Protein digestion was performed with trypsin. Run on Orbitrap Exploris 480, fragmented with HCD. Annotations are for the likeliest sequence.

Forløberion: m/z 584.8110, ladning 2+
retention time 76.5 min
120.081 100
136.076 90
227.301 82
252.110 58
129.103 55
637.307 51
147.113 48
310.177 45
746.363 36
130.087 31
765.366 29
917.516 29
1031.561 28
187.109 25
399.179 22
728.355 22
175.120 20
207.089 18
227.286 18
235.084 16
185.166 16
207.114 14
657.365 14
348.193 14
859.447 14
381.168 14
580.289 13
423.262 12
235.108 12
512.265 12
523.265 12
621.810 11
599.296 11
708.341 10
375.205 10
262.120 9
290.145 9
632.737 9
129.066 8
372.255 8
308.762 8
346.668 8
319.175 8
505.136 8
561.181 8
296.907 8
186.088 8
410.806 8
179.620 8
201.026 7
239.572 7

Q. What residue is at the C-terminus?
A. Lysine, written K.

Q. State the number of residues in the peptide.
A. 9 residues.

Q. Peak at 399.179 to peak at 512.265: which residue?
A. Measured gap 113.086 versus residue mass 113.084: a match to leucine or isoleucine (L/I).

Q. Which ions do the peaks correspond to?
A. imm F 120.08; y1-H2O 129.10; y1-NH3 130.09; imm Y 136.08; y1 147.11; internal SF-CO 207.11; b2-NH3 235.08; internal SF 235.11; b2 252.11; internal NF 262.12; y2 310.18; internal FIS 348.19; internal NFI 375.21; b3-H2O 381.17; b3 399.18; y3 423.26; b4 512.27; b5 599.30; y5 657.37; b6-H2O 728.36; b6 746.36; b7 859.45; y7 917.52; y8 1031.56

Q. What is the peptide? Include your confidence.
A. HNFISFLYK
ID confidence: 0.99